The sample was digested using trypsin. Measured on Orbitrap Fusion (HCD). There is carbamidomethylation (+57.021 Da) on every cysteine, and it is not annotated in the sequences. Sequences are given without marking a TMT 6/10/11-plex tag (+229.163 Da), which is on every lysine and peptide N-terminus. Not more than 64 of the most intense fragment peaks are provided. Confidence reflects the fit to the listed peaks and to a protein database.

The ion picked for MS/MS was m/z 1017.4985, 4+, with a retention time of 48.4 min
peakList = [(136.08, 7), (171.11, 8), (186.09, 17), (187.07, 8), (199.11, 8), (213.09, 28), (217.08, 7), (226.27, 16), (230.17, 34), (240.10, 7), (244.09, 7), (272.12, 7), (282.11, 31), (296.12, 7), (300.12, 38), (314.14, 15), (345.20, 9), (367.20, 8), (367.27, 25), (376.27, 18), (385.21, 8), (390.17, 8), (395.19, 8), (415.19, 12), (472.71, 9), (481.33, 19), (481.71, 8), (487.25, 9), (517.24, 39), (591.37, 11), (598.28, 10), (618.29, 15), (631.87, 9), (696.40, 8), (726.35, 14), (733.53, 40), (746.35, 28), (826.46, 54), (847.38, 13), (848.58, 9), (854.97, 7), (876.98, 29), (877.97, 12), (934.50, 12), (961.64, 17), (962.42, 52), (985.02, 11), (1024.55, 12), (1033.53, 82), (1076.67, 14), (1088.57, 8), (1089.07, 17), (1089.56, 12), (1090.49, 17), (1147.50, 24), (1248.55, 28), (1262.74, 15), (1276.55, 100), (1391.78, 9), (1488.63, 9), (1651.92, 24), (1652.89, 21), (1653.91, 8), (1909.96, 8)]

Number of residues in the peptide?
Peptide length = 31 residues.

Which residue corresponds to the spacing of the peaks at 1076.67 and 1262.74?
Taking the difference yields 186.07, in agreement with tryptophan (W), residue mass 186.08.

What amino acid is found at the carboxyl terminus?
K (lysine).

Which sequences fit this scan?
DGDTQTDAGGEPDSLGQQPTDTPYEWDLDKK [0.99]

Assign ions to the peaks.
[(1276.55, "b11"), (1033.53, "y13++"), (826.46, "y9++"), (962.42, "b7"), (733.53, "y2"), (517.24, "b3"), (300.12, "internal PDS"), (230.17, "whole tag"), (282.11, "internal PDS-H2O"), (876.98, "y10++"), (213.09, "internal PD"), (746.35, "b5"), (1248.55, "a11"), (367.27, "y2++"), (1651.92, "y9"), (1147.50, "b10"), (481.33, "y4++"), (376.27, "y1"), (961.64, "y4"), (1089.07, "y14-NH3++"), (1090.49, "b9"), (186.09, "internal GQ"), (1262.74, "y6"), (314.14, "internal PTD"), (618.29, "b4"), (1076.67, "y5"), (1024.55, "y13-H2O++"), (934.50, "y11++"), (985.02, "y12++"), (598.28, "internal PDSLGQ"), (1391.78, "y7"), (1488.63, "b13"), (631.87, "y6++"), (345.20, "b1"), (171.11, "internal LG"), (199.11, "internal PT"), (1088.57, "y14-H2O++"), (390.17, "internal PYE"), (696.40, "y7++"), (187.07, "internal DA"), (217.08, "internal DT"), (244.09, "internal DAG"), (296.12, "internal PTD-H2O"), (136.08, "Y immonium")]

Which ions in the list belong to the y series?
y1, y2, y4, y5, y6, y7, y9, y10, y11, y12 and y13.

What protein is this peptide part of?
17S U2 SnRNP complex component HTATSF1 (HTATSF1, O43719), residues 27 to 57.

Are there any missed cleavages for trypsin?
missed=1; after K30.

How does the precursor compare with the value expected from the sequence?
Theoretical m/z 1017.4957; mass error +2.8 ppm.